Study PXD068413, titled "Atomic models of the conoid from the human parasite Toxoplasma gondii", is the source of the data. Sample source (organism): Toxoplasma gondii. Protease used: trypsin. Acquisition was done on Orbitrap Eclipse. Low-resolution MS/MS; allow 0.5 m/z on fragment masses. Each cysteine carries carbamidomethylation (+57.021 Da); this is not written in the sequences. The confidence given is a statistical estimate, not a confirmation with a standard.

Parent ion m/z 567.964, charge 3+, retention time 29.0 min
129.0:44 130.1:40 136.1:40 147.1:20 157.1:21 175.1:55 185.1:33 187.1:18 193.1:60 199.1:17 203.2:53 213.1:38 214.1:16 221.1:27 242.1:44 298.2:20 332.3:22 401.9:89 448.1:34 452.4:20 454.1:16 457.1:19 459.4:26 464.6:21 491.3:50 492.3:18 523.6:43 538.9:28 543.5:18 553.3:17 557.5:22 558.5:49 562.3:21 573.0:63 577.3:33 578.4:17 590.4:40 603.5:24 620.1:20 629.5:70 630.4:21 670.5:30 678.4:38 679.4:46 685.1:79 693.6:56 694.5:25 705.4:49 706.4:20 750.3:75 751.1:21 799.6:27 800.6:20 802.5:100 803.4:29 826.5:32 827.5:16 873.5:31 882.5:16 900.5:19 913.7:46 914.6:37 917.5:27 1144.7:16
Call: KQNSVLETPDVSQTR, probability 0.99
Modified residues: none; Intensity explained: 29%; Protein match: Transmembrane protein (TGME49_233220, S8F2E2); Stretches of unproven order: K1-Q2, N3-L6, S12-T14
Peaks accounted for: 175.1 (y_1) | 491.3 (y_4) | 590.4 (y_5) | 705.4 (y_6) | 802.5 (y_7) | 401.9 (y_7^2) | 452.4 (y_8^2) | 129.0 (b_2^2) | 670.5 (b_6) | 799.6 (b_7) | 900.5 (b_8) | 157.1 (y_1-H2O) | 882.5 (b_8-H2O) | 562.3 (precursor-H2O^3) | 492.3 (y_4 isotope) | 706.4 (y_6 isotope) | 803.4 (y_7 isotope)